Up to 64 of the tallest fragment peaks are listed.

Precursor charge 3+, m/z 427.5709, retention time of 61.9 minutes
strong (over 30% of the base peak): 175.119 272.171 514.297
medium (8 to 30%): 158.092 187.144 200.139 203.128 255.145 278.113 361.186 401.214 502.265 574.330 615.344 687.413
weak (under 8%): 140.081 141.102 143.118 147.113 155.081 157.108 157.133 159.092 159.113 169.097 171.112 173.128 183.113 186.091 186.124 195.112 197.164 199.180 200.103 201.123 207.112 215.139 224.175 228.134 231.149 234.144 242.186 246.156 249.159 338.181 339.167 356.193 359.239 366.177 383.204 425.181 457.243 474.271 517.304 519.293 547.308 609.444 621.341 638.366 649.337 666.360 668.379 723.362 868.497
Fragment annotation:
y1-18	157.108
y1-17	158.092
y1	175.119
internal-TL-28	187.144
b3^2	203.128
internal-TL	215.139
b2-18	224.175
b2	242.186
y2-17	255.145
y2	272.171
internal-YN	278.113
y3-18	383.204
y3	401.214
internal-YNF	425.181
b4-17	502.265
y4	514.297
b4	519.293
y5	615.344
a5	638.366
b5-17	649.337
b5	666.360
Likeliest peptide: KIYNFTLEPR
Confidence: 99%
PTMs: none
Calculated mass: 1279.6925 Da
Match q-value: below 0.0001
From protein: Arylamine N-acetyltransferase 1 (LOC100049837, F6TPL7)
Taxon: Equus caballus
Observed mass: 1279.691 Da

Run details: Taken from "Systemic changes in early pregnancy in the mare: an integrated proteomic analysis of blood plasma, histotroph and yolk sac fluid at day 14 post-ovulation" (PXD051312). Material from Equus caballus was analysed. Peptides were produced with trypsin as the protease. The spectra were recorded with HCD fragmentation.